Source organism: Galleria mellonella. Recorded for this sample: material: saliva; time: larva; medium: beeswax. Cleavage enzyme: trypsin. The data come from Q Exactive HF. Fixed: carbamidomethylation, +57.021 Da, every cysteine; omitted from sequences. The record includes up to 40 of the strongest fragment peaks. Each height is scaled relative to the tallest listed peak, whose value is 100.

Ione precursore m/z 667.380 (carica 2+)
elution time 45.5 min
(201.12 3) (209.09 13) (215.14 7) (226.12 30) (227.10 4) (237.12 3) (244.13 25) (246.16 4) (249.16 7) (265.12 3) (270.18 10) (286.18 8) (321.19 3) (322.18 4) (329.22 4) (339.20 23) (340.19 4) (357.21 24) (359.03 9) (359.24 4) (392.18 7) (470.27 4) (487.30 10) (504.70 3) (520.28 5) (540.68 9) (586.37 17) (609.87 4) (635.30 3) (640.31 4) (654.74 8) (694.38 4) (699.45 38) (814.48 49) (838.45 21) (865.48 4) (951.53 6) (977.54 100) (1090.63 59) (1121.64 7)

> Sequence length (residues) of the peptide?
It contains 11 residues.

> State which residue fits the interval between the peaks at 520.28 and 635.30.
Delta = 115.02; match: aspartate (D) (residue mass 115.03).

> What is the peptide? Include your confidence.
DKLYDLVQLAR, 99%

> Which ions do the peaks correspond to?
b2-H2O = 226.12 | b2-NH3 = 227.10 | b2 = 244.13 | y2 = 246.16 | a3 = 329.22 | b3-H2O = 339.20 | b3-NH3 = 340.19 | b3 = 357.21 | y3 = 359.24 | internal LYD = 392.18 | y4-NH3 = 470.27 | y4 = 487.30 | b4 = 520.28 | y5 = 586.37 | y10++ = 609.87 | b5 = 635.30 | y6 = 699.45 | y7 = 814.48 | y8 = 977.54 | y9 = 1090.63

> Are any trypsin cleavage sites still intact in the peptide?
1: after K2.